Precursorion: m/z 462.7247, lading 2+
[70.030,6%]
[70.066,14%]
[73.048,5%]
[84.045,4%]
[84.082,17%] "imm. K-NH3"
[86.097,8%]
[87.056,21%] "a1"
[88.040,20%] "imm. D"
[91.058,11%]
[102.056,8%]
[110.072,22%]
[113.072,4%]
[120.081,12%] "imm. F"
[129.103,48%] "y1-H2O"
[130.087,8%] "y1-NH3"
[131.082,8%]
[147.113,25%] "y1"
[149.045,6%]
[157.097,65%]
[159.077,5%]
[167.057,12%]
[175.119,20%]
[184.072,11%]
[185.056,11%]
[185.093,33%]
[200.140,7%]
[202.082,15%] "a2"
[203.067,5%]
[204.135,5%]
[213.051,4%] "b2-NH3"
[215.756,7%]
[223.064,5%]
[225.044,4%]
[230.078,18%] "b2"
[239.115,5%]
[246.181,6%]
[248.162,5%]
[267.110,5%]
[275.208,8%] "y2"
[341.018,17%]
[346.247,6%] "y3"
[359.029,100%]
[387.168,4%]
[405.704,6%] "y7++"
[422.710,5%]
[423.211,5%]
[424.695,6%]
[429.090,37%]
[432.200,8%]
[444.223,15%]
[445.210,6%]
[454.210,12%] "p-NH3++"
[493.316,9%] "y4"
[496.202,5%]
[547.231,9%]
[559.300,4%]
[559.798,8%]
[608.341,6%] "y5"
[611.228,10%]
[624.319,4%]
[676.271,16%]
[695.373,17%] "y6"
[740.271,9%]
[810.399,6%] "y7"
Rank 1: NDSDFAKK (prob. 0.99)
Chemical formula: C39H61N11O15
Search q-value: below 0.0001
Protein: Phosphoglycerate kinase (PGK, D8LEV5)
Residues: 215-222
Observed mass: 923.435 Da
Stretches of unproven order: none

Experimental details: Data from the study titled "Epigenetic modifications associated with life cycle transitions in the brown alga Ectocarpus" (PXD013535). The sample was taken from Ectocarpus siliculosus. Experimental condition: strain: Ec32; material: histones from isolated nuclei; extract: acid-extracted histones, SDS-PAGE gel band, protease digest. Digestion was done with trypsin. Setup: Q Exactive HF-X, HCD.